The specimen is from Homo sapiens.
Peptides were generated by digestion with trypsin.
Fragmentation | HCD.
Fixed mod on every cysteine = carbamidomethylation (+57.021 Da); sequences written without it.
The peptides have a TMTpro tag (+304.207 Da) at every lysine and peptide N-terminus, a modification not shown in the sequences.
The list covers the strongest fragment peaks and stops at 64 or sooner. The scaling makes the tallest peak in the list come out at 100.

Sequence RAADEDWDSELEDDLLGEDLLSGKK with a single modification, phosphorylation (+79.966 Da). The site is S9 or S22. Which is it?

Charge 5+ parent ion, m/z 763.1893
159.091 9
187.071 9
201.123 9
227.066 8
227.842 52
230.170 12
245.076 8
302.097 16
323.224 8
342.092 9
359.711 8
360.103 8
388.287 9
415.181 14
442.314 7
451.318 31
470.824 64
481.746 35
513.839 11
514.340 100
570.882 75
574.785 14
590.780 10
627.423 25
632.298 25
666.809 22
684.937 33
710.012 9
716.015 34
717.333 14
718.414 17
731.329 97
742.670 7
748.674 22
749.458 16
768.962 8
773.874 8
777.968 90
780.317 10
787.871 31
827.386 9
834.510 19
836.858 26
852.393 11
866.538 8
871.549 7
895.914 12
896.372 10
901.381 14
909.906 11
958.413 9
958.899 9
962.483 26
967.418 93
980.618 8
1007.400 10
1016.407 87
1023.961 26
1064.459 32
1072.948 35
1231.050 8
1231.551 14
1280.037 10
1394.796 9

The modification must be on S9, not on S22, to fit y5++ at 570.882, y9++ at 777.968 and b14++ at 1016.407. The modification is placed on S9, which gives RAADEDWDS[+79.9663]ELEDDLLGEDLLSGKK.

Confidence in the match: 0.99
Identified fragments:
159.091,imm W
187.071,int. AD
201.123,int. LS
227.066,int. DE-H2O
245.076,int. DE
302.097,int. GED
342.092,int. DED-H2O
359.711,b4++
360.103,int. DED
415.181,int. LGED
442.314,y2++
451.318,y1
470.824,y3++
481.746,b6++
514.340,y4++
570.882,y5++
574.785,b7++
627.423,y6++
632.298,b8++
666.809,b9-H3PO4++
684.937,y7++
718.414,b4
731.329,b10-H3PO4++
749.458,y8++
768.962,y9-H2O++
777.968,y9++
780.317,b10++
787.871,b11-H3PO4++
834.510,y10++
836.858,b11++
852.393,b12-H3PO4++
901.381,b12++
909.906,b13-H3PO4++
958.899,b13++
962.483,b6
967.418,b14-H3PO4++
1007.400,b14-H2O++
1016.407,b14++
1023.961,b15-H3PO4++
1072.948,b15++
1231.050,b19-H3PO4++
1231.551,b19-H3PO4++ 13C
1280.037,b19++